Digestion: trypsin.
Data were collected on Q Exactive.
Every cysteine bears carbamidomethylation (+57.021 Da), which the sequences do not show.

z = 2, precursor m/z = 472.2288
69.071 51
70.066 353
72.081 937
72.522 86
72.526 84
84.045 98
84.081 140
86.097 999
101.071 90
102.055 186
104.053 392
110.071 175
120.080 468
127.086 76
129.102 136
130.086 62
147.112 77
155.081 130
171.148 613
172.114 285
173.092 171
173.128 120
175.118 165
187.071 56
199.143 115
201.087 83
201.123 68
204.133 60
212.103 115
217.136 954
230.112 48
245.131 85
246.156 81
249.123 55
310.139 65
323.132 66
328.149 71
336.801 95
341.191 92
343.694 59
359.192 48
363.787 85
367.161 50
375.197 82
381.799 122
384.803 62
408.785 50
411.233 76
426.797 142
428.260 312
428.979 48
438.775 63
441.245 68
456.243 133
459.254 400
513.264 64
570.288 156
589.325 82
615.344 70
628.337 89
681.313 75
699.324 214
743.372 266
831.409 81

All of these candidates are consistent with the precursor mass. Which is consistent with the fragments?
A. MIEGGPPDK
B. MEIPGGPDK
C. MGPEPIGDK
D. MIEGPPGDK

Answer: A

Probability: 0.99
Assigned peaks: 70.066 [immonium P] | 84.045 [immonium E-H2O] | 84.081 [immonium K-NH3] | 86.097 [immonium L/I] | 102.055 [immonium E] | 104.053 [immonium M] | 129.102 [y1-H2O] | 130.086 [y1-NH3] | 147.112 [y1] | 212.103 [GGP internal] | 217.136 [a2] | 245.131 [b2] | 310.139 [PPD internal] | 359.192 [y3] | 367.161 [GPPD internal] | 456.243 [y4] | 513.264 [y5] | 570.288 [y6] | 681.313 [y7-H2O] | 699.324 [y7]